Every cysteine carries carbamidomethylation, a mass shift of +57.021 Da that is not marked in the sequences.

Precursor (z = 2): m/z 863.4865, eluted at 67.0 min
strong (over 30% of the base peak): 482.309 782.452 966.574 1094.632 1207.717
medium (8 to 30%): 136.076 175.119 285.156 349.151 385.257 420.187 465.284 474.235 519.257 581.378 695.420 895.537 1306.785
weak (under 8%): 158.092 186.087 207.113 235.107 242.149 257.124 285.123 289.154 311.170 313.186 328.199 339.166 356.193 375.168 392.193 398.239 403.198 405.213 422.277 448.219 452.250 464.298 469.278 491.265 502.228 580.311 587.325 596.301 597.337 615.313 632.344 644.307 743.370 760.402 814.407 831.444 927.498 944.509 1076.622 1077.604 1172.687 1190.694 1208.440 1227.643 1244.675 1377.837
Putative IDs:
- YANAVLQALSNVPPLR | 99%
PTMs: none
Elemental formula: C78H128N22O22
Theoretical neutral mass: 1724.9574 Da
Explained intensity: 90%
Backbone bonds with an ion: 13 of 15
From protein: Ubiquitin carboxyl-terminal hydrolase 39 (USP39, Q53GS9)
Order not shown by the fragments: Y1-A2, P14-L15
Marked peaks: {"136.076": "imm Y", "158.092": "y1-NH3", "175.119": "y1", "186.087": "internal AN", "207.113": "a2", "235.107": "b2", "242.149": "internal LQ", "257.124": "internal ANA", "285.156": "internal NAV", "311.170": "internal NVP", "313.186": "internal LQA", "349.151": "b3", "356.193": "internal ANAV", "385.257": "y3", "392.193": "a4", "398.239": "internal NAVL", "420.187": "b4", "464.298": "y4-H2O", "465.284": "y4-NH3", "482.309": "y4", "491.265": "a5", "502.228": "b5-NH3", "519.257": "b5", "581.378": "y5", "615.313": "b6-NH3", "632.344": "b6", "695.420": "y6", "743.370": "b7-NH3", "760.402": "b7", "782.452": "y7", "814.407": "b8-NH3", "831.444": "b8", "895.537": "y8", "927.498": "b9-NH3", "966.574": "y9", "1076.622": "y10-H2O", "1077.604": "y10-NH3", "1094.632": "y10", "1190.694": "y11-NH3", "1207.717": "y11", "1227.643": "b12-NH3", "1244.675": "b12", "1306.785": "y12"}

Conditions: Material from Homo sapiens was analysed. Fragmentation was carried out by HCD.